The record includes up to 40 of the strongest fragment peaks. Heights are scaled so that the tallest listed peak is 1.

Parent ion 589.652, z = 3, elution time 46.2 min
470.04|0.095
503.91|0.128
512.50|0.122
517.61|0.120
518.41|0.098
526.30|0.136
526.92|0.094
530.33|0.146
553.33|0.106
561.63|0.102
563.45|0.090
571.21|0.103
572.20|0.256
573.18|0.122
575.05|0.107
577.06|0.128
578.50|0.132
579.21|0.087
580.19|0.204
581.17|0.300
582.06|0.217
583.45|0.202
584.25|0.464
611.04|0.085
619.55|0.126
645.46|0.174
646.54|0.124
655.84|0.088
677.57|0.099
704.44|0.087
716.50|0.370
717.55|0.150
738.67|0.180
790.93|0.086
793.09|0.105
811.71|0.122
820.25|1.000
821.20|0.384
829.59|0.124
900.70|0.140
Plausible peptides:
1. KYGKDFQAIADVIGNK (90%)
Modified residues: none
Calculated mass: 1765.9363 Da
Matched intensity: 38%
Bonds covered: 7 of 15
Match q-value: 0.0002
Source protein: REST corepressor 3 (RCOR3, Q9P2K3)
Protein positions: 304-319
Species: Homo sapiens
Neutral mass: 1765.934 Da
Residues whose order the peaks leave open: G3-Q7, V12-K16
Peak labels: 820.25 = y15 2+, 716.50 = y7, 738.67 = y14 2+, 645.46 = y6, 717.55 = y7 M+1, 530.33 = y5, 900.70 = y9, 526.30 = b9 2+, 619.55 = b11 2+, 829.59 = y8, 470.04 = b8 2+

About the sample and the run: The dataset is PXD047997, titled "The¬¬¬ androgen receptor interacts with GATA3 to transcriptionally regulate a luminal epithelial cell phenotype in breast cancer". Sample from Homo sapiens. Conditions of this sample: material: breast cancer cell line chromatin; extract: chromatin immunoprecipitation (RIME). The digest was prepared with trypsin. The spectra come from LTQ Orbitrap Velos, and fragmentation was by CID. Expect fragment mass errors of up to 0.5 m/z.